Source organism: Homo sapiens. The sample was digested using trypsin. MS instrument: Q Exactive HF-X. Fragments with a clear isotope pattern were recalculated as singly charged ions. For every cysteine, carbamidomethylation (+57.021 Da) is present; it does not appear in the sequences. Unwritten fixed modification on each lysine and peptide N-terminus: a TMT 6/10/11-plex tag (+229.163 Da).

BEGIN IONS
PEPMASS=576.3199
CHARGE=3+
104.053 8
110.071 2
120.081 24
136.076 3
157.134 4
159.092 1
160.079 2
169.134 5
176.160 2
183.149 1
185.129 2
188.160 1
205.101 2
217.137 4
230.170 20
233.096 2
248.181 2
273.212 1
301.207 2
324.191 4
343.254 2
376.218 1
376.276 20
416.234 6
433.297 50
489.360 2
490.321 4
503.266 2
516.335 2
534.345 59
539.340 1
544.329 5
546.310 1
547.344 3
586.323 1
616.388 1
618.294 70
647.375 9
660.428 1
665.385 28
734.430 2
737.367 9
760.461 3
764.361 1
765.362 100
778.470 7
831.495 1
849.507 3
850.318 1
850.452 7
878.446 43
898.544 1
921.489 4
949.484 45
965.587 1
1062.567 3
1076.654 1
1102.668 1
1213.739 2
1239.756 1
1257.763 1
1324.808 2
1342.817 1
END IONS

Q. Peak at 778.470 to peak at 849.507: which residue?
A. Gap of 71.037 observed, consistent with residue mass 71.037 for alanine (A).

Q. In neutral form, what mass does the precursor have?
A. 1725.938 Da; that is (m/z − 1.00728) times 3.

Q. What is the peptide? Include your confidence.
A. {"ADSDFLALMTGK": 0.99}

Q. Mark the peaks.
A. 376.276 is y1, 433.297 is y2, 534.345 is y3, 665.385 is y4, 778.470 is y5, 849.507 is y6, 301.207 is b1, 416.234 is b2, 503.266 is b3, 618.294 is b4, 765.362 is b5, 878.446 is b6, 949.484 is b7, 1062.567 is b8, 516.335 is y3-H2O, 647.375 is y4-H2O, 324.191 is y4-H2O++, 760.461 is y5-H2O, 831.495 is y6-H2O, 273.212 is a1, 737.367 is a5, 850.452 is a6, 921.489 is a7, 157.134 is int(LA-CO), 185.129 is int(LA), 205.101 is int(MT-CO), 233.096 is int(MT), 104.053 is immonium M, 120.081 is immonium F, 230.170 is tag ion

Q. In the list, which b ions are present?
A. b1, b2, b3, b4, b5, b6, b7 and b8.

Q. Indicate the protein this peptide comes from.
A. Sterol carrier protein 2 (SCP2, P22307), residues 500 to 511.